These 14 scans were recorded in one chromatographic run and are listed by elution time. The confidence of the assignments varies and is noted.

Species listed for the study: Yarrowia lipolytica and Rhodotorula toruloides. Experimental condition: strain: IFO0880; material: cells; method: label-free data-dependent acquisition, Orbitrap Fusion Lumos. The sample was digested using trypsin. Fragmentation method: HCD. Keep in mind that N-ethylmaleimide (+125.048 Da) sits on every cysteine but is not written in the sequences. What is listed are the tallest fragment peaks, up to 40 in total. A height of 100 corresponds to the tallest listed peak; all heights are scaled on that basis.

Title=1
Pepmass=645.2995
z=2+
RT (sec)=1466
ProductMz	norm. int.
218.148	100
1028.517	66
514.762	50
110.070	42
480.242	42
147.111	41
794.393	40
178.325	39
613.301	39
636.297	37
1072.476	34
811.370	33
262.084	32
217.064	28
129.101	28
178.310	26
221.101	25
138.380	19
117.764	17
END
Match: M[+15.9949]NPHNTVFDAK
Certainty: firm
Not ruled out: nothing close
Matched intensity: 70% | Cleavages seen: 5 of 10 | Residues whose order the peaks leave open: M1-N2, P3-H4, N5-V7, F8-D9
Peak labels:
110.070	Imm-H
129.101	y1-H2O
147.111	y1
218.148	y2
262.084	b2
480.242	y4
514.762	y9++
613.301	prec-CH4SO++
636.297	prec-H2O++
794.393	y7
1028.517	y9

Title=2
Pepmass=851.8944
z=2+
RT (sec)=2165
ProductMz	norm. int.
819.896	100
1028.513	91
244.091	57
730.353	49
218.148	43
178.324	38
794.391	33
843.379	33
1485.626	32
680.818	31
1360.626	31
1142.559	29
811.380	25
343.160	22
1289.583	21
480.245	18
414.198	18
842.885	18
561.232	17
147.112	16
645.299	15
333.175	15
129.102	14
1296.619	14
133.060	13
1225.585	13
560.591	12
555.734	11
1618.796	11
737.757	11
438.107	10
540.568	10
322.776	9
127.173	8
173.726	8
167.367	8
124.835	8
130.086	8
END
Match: N[+0.9840]QVAM[+15.9949]NPHNTVFDAK
Certainty: fair
Not ruled out: NQ[+0.9840]VAM[+15.9949]NPHNTVFDAK [speculative]
Peak labels for the first candidate:
129.102	y1-H2O
130.086	y1-NH3
147.112	y1
218.148	y2
244.091	b2
333.175	y3
343.160	b3
414.198	b4
480.245	y4
561.232	b5
645.299	y11++
680.818	y12++
730.353	y13++
794.391	y7
819.896	prec-CH4SO++
842.885	prec-H2O++
843.379	prec-NH3++
1028.513	y9
1142.559	y10
1225.585	y11-CH4SO
1289.583	y11
1360.626	y12
1485.626	b13

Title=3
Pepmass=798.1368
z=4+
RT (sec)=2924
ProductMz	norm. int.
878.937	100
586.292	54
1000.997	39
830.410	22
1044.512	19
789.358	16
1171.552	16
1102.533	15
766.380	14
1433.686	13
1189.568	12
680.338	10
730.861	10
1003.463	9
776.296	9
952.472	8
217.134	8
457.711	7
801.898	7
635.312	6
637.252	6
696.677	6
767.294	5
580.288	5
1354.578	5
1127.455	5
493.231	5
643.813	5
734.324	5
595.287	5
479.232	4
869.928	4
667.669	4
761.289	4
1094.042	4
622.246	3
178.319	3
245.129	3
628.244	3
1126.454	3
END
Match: VETH[+15.9949]NHPTAVSPFPGAATGSGGEIRDEGAVGR
Certainty: speculative
Not ruled out: VETHNH[+15.9949]PTAVSPFPGAATGSGGEIRDEGAVGR [speculative]
Peak labels for the first candidate:
217.134	int(PF-CO)
245.129	int(PF)
457.711	b8-H2O++
493.231	b9-H2O++
586.292	y19+++
595.287	b11++
635.312	y20+++
643.813	b12++
667.669	y21+++
680.338	y14++
696.677	y22+++
730.861	y15++
734.324	b6
766.380	y16++
801.898	y17++
830.410	y18++
869.928	y19-H2O++
878.937	y19++
952.472	y20++
1000.997	y21++
1003.463	b9
1044.512	y22++
1094.042	y23++
1102.533	b10
1171.552	b11-H2O
1189.568	b11
1433.686	b13

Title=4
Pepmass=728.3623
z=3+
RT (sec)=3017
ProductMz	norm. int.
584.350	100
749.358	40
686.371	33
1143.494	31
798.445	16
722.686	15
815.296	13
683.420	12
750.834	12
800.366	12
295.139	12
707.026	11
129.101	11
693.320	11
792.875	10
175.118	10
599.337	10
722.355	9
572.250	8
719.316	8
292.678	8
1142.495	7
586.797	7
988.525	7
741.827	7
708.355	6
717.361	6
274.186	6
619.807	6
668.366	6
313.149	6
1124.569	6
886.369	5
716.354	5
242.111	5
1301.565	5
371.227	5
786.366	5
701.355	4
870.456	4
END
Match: KLEDLSPSTH[+15.9949]NM[+15.9949]DVPNVVR
Certainty: fair
Not ruled out: nothing close
Peak labels:
175.118	y1
274.186	y2
292.678	y5++
371.227	b3
584.350	y5
599.337	b5
619.807	b11++
668.366	b6-H2O
683.420	y6
686.371	b6
693.320	b12++
707.026	prec-CH4SO+++
717.361	y13-CH4SO++
722.355	prec-H2O+++
722.686	prec-NH3+++
741.827	b13-H2O++
749.358	y13++
750.834	b13++
792.875	y14++
798.445	y7
800.366	b14++
870.456	b8
1124.569	b10

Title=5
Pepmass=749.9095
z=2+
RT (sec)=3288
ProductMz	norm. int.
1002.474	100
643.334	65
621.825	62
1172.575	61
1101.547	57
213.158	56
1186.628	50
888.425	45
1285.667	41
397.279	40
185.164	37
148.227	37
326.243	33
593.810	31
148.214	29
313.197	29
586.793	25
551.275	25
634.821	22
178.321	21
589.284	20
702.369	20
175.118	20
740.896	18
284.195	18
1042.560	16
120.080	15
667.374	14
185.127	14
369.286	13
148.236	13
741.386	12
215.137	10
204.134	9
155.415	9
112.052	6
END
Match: LVLAVNGEIYNHR at M+1
Certainty: firm
Not ruled out: nothing close
Matched intensity: 71% | Cleavages seen: 9 of 12 | Residues whose order the peaks leave open: L1-V2, G7-E8, Y10-N11
Peak labels:
175.118	y1
185.127	int(LA)
185.164	a2
213.158	b2
284.195	int(VLA)
326.243	b3
369.286	a4
397.279	b4
551.275	y9++
586.793	y10++
589.284	y4
634.821	y11-NH3++
643.334	y11++
702.369	y5
740.896	prec-NH3++
888.425	y7
1002.474	y8
1101.547	y9
1172.575	y10
1186.628	b11
1285.667	y11

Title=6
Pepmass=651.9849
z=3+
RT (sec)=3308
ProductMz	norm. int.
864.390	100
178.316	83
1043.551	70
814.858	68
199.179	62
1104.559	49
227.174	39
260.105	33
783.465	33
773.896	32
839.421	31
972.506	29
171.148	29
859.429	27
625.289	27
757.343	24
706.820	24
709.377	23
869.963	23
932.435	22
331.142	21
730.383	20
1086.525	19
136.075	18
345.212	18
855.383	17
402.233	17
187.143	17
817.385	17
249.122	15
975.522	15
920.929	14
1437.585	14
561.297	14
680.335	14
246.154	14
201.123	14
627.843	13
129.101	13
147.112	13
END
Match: IIVDTYGGW[+3.9949]GAHGGGAFSGK
Certainty: speculative
Not ruled out: nothing close
Peak labels:
129.101	y1-H2O
136.075	Imm-Y
147.112	y1
199.179	a2
227.174	b2
625.289	y14++
680.335	y8
706.820	y15++
757.343	y16++
814.858	y17++
817.385	y9
855.383	y18-H2O++
864.390	y18++
920.929	y19++

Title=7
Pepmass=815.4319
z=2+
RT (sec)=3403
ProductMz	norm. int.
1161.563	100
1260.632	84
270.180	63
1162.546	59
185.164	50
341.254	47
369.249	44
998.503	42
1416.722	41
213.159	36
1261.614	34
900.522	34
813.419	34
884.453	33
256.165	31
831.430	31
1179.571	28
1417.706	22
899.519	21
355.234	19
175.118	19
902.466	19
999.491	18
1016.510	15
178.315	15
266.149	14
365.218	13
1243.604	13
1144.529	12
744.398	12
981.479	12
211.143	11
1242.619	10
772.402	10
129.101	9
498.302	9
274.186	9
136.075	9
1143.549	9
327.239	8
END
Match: unassigned

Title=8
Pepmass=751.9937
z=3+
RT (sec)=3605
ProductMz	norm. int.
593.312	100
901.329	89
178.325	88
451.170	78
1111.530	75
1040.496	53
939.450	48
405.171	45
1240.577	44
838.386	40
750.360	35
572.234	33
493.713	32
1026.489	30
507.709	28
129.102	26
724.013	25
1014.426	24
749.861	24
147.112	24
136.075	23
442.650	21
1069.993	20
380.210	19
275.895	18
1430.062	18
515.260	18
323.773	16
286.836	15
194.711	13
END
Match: SGWHGDNM[+15.9949]IEATTNMPWYK
Certainty: speculative
Not ruled out: SGW[+15.9949]HGDNMIEATTNMPWYK [speculative]; SGWH[+15.9949]GDNMIEATTNMPWYK [speculative]
Peak labels for the first candidate:
129.102	y1-H2O
136.075	Imm-Y
147.112	y1
442.650	b8-NH3++
451.170	b8++
507.709	b9++
572.234	b10++
593.312	y4
838.386	y6
901.329	b8
939.450	y7
1014.426	b9
1040.496	y8
1111.530	y9
1240.577	y10

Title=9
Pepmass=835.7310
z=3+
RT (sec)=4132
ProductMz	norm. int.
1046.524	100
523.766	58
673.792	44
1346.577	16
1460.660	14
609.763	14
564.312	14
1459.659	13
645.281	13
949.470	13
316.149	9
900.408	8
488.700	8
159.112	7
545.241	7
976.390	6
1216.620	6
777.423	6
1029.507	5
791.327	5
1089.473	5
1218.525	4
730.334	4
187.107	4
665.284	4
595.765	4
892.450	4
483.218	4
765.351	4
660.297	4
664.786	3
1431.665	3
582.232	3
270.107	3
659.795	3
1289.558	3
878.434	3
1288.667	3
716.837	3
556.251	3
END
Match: SVEM[+15.9949]HHE[-18.0106]QLEAGLPGDNVGFNVK
Certainty: fair
Not ruled out: SVE[-18.0106]M[+15.9949]HHEQLEAGLPGDNVGFNVK [speculative]
Peak labels for the first candidate:
159.112	a2
187.107	b2
270.107	int(PGD)
316.149	b3
483.218	int(PGDNV)
488.700	b8++
523.766	y10++
545.241	b9++
564.312	y5
582.232	b5-H2O
609.763	b10++
645.281	b11++
664.786	b12-H2O++
665.284	b12-NH3++
673.792	b12++
730.334	b13++
777.423	y7
892.450	y8
949.470	y9
976.390	b8
1029.507	y10-NH3
1046.524	y10
1089.473	b9
1216.620	y12
1218.525	b10
1289.558	b11
1346.577	b12
1431.665	a13
1459.659	b13
1460.660	b13 13C

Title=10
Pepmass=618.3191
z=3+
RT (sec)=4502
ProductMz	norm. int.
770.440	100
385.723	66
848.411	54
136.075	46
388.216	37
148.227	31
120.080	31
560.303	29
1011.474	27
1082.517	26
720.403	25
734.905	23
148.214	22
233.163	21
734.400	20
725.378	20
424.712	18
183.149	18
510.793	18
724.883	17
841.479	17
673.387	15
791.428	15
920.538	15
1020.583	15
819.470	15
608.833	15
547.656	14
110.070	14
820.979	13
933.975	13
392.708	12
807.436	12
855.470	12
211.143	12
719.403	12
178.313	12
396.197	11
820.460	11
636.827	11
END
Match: LHFFM[+15.9949]VGYAPLTAPGSK at M+1
Certainty: fair
Not ruled out: LH[+15.9949]FFMVGYAPLTAPGSK at M+1 [speculative]
Peak labels for the first candidate:
110.070	Imm-H
120.080	Imm-F
136.075	Imm-Y
183.149	int(PL-CO)
211.143	int(PL)
385.723	y8++
388.216	y4
396.197	b6++
424.712	b7++
560.303	y6
673.387	y7
770.440	y8
841.479	y9
848.411	b7
1011.474	b8
1082.517	b9

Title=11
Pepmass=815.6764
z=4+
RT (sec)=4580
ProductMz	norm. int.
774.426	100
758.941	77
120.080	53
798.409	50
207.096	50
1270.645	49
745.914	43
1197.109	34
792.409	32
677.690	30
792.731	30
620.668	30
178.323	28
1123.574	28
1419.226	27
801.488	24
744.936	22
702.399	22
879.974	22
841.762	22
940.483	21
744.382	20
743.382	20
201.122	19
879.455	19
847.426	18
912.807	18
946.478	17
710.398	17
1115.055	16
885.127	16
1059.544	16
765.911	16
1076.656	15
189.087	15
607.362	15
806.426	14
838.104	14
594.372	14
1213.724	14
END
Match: LRHTKPGLLSMANAGPNTNGSQFFITTVVTS
Certainty: good
Not ruled out: nothing close
Matched intensity: 61% | Cleavages seen: 12 of 30 | Residues whose order the peaks leave open: L1-N13, P16-N17, N19-G20, T26-V29, T30-S31
Peak labels:
120.080	Imm-F
189.087	y2-H2O
201.122	int(LS)
207.096	y2
620.668	b18+++
677.690	b20+++
702.399	y7-H2O
710.398	b13++
745.914	b14++
765.911	b15-NH3++
774.426	b15++
798.409	b23+++
847.426	b24+++
879.974	b17++
885.127	b25+++
1059.544	b21++
1115.055	b22-NH3++
1123.574	b22++
1197.109	b23++
1270.645	b24++
1419.226	b27-H2O++

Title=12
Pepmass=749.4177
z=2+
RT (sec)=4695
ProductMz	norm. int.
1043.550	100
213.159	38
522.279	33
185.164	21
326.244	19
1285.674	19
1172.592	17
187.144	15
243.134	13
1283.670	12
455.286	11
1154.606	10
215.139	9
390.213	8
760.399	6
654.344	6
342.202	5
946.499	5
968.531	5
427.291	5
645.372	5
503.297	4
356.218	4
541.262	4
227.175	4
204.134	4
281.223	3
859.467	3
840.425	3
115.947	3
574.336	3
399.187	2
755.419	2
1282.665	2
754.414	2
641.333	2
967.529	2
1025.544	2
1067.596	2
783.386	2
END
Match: VLLEPSVN[+0.9840]AAIWGK
Certainty: firm
Not ruled out: nothing close
Matched intensity: 81% | Cleavages seen: 11 of 13 | Residues whose order the peaks leave open: V1-L2, G13-K14
Peak labels:
185.164	a2
204.134	y2
213.159	b2
215.139	int(LE-CO)
227.175	int(LL)
243.134	int(LE)
326.244	b3
356.218	int(LLE)
390.213	y3
399.187	int(PSVN[+0.9840])
427.291	a4
455.286	b4
503.297	y4
522.279	y10++
541.262	int(PSVN[+0.9840]AA)
574.336	y5
645.372	y6
760.399	y7
859.467	y8
946.499	y9
1025.544	y10-H2O
1043.550	y10
1172.592	y11
1285.674	y12

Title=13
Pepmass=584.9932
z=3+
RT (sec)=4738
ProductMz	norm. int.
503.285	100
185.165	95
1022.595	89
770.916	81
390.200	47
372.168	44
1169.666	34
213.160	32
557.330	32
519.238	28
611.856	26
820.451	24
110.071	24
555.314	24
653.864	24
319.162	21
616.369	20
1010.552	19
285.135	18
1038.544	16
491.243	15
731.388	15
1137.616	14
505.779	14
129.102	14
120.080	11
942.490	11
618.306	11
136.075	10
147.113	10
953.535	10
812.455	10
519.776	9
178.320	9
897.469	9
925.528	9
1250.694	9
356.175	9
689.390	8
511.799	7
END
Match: LVYAHFPIN[-17.0265]VIIAGDK
Certainty: fair
Not ruled out: nothing close
Peak labels:
110.071	Imm-H
120.080	Imm-F
129.102	y1-H2O
136.075	Imm-Y
147.113	y1
185.165	a2
213.160	b2
285.135	int(HF)
319.162	y3
356.175	int(AHF)
372.168	int(YAH)
390.200	y4
503.285	y5
511.799	y10++
519.238	int(YAHF)
519.776	b9++
616.369	y6
653.864	y12++
689.390	y13++
731.388	b6
770.916	y14++
812.455	y8
820.451	y15++
1010.552	a9
1022.595	y10
1038.544	b9
1137.616	b10
1169.666	y11
1250.694	b11

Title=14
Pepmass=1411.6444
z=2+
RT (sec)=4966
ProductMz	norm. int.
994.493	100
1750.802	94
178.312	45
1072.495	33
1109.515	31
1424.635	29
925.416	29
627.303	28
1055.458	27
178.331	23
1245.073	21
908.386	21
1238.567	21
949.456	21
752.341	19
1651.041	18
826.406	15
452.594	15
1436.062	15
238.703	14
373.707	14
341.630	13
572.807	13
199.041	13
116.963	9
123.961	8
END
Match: GYIWNYGAFPQTWEDPAAQH[+15.9949]PETK
Certainty: speculative
Not ruled out: nothing close
Peak labels:
627.303	y5
826.406	y7
908.386	b8-NH3
925.416	b8
949.456	y16++
994.493	y9
1055.458	b9-NH3
1072.495	b9
1109.515	y10
1238.567	y11
1245.073	y21++
1424.635	y12
1750.802	y15